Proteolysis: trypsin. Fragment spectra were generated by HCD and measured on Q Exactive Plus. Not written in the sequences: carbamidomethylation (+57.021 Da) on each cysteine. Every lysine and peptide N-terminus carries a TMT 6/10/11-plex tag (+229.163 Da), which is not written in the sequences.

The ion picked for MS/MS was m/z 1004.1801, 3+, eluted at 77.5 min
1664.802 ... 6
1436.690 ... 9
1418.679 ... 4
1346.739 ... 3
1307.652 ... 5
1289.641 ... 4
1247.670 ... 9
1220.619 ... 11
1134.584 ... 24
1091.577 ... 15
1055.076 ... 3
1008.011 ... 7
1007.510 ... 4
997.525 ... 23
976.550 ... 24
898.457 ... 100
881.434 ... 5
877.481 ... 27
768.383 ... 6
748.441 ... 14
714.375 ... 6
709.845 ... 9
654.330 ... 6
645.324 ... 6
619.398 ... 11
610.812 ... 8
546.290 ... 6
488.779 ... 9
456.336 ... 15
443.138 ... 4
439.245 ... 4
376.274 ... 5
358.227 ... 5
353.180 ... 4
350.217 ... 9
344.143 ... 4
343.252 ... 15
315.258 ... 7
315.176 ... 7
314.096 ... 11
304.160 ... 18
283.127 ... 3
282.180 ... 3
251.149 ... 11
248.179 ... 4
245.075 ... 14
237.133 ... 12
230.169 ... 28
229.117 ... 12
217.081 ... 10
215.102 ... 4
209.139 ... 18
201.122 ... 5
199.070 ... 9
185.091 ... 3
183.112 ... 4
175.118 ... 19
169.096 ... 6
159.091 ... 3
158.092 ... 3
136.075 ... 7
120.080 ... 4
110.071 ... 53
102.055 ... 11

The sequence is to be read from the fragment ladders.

In neutral form, the 3+ precursor at m/z 1004.1801 has a mass of 3009.518 Da.

y ladder as read from the C-terminus, with water plus a proton (19.018) as the base:
y1 175.118: +156.100 = R
y2 304.160: +129.042 = E
y4 546.290: +242.130 = possibly E + L/I
y6 714.375: +168.085 = possibly A + P
y8 898.457: +184.082 = possibly P + S
y9 997.525: +99.068 = V
y10 1134.584: +137.059 = H
y11 1247.670: +113.086 = L/I
y12 1346.739: +99.069 = V
Beyond the last y ion, up to the whole peptide (MH+): 1663.79 = residues not identified by this step

b series, read from the N-terminus, beginning at a proton (1.007):
b1 343.252: +342.245 = L/I with the terminal +229.16
b2 456.336: +113.084 = L/I
b3 619.398: +163.062 = Y
b4 748.441: +129.043 = E
b5 877.481: +129.040 = E
b6 976.550: +99.069 = V
b7 1091.577: +115.027 = D
b8 1220.619: +129.042 = E
b9 1307.652: +87.033 = S
b10 1436.690: +129.038 = E
b12 1664.802: +228.112 = possibly D + L/I, or E + V, or M + P

Reading, N- to C-terminus: LLYEEVDESE<228.112>VLHV<184.082><168.085><242.130>ER (unresolved stretches are given as masses). Leu and Ile weigh the same, so both are written L.

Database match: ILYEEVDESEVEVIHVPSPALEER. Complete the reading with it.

- VE: calculated 228.111, observed 228.112
- PS: calculated 184.085, observed 184.082
- PA: calculated 168.090, observed 168.085
- LE: calculated 242.127, observed 242.130
The peptide's calculated mass is 3009.539 Da.

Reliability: 99%
Fragment ions:
  175.12 y1+
  304.16 y2+
  546.29 y4+
  714.38 y6+
  898.46 y8+
  997.53 y9+
  1134.58 y10+
  1247.67 y11+
  1346.74 y12+
  343.25 b1+
  456.34 b2+
  619.40 b3+
  748.44 b4+
  877.48 b5+
  976.55 b6+
  1091.58 b7+
  1220.62 b8+
  1307.65 b9+
  1436.69 b10+
  1664.80 b12+
  1007.51 b15++
  158.09 y1-NH3+
  881.43 y8-NH3+
  1289.64 b9-H2O+
  1418.68 b10-H2O+
  315.26 a1+
  169.10 int. PA
  185.09 int. PS
  199.07 int. ES-H2O
  201.12 int. EV-CO
  209.14 int. HV-CO
  215.10 int. VD
  217.08 int. ES
  229.12 int. EV
  237.13 int. HV
  245.08 int. DE
  251.15 int. IH
  282.18 int. PAL
  344.14 int. EVD
  350.22 int. VIH
  353.18 int. PSPA
  102.06 immonium E
  110.07 immonium H
  136.08 immonium Y
  230.17 whole tag
  1008.01 b15++ iso1